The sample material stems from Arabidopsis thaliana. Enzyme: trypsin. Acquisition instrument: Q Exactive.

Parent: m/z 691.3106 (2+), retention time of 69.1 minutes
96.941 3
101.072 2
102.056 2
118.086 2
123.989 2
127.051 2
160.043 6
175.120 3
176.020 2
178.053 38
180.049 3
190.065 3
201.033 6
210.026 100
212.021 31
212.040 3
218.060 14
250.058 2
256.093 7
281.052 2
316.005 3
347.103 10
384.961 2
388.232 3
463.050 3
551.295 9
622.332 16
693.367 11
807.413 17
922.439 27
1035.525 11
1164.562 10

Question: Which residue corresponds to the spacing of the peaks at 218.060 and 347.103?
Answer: It works out to 129.043, which fits glutamate (E) (residue mass 129.043).

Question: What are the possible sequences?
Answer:
1. GC(+57.02)ELDNAAYNVR (0.99)

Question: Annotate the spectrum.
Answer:
ion	m/z
imm(E)	102.056
y1	175.120
a2	190.065
b2	218.060
b3	347.103
y3	388.232
y4	551.295
y5	622.332
y6	693.367
y7	807.413
y8	922.439
y9	1035.525
y10	1164.562

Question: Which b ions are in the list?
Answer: b2 and b3.

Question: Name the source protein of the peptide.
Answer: Small ribosomal subunit protein mL103 (rPPR7) (At4g36680, Q9M065), residues 239 to 250; the same sequence is also encoded elsewhere (other genes: 1).

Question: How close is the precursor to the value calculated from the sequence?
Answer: Referenced to the computed m/z of 691.3119, the error is -1.9 ppm.